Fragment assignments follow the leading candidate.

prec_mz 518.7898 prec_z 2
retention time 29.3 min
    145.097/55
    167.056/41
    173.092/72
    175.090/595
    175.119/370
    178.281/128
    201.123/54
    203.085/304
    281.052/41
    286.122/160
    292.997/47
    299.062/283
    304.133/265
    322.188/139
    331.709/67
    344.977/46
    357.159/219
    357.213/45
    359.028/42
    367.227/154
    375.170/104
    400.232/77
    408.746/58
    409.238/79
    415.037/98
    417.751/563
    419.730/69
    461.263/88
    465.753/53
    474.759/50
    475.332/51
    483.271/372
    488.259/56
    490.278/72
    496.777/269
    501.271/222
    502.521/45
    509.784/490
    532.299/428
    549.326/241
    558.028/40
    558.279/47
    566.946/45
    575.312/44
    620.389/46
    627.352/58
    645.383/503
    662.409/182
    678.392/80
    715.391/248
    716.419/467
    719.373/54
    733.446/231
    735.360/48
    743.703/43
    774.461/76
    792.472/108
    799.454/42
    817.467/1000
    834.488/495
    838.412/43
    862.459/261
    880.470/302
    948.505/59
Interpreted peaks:
| m/z | ion |
|---|---|
| 175.119 | y1 +R |
| 322.188 | y2 +F |
| 549.326 | y4 +AR |
| 662.409 | y5 +L |
| 331.709 | y5 2+ |
| 733.446 | y6 +A |
| 367.227 | y6 2+ |
| 834.488 | y7 +T |
| 417.751 | y7 2+ |
| 483.271 | y8 2+ +M |
| 203.085 | b2 +AM |
| 304.133 | b3 +T |
| 375.170 | b4 +A |
| 488.259 | b5 +L |
| 715.391 | b7 +AR |
| 862.459 | b8 +F |
| 461.263 | y3-NH3 |
| 532.299 | y4-NH3 |
| 645.383 | y5-NH3 |
| 716.419 | y6-NH3 |
| 817.467 | y7-NH3 |
| 408.746 | y7-H2O 2+ |
| 409.238 | y7-NH3 2+ |
| 948.505 | y8-NH3 |
| 474.759 | y8-NH3 2+ |
| 286.122 | b3-H2O |
| 357.159 | b4-H2O |
| 175.090 | a2 |
| 509.784 | p-H2O 2+ |
| 145.097 | int TA-CO |
| 173.092 | int TA |
| 357.213 | int TALA |
Ranking:
* AMTALARFR: near certain, 99%
Intensity explained: 76%
Cleavages seen: 7 of 8
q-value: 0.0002
Neutral mass: 1035.565 Da

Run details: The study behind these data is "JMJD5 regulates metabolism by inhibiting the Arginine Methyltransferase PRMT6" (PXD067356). Organisms in this study: Homo sapiens and Mus musculus. The sample: genotype: JMJD5 wild type. Protease for the digest: trypsin. The instrument in this experiment was Orbitrap Fusion Lumos; ions were fragmented by HCD.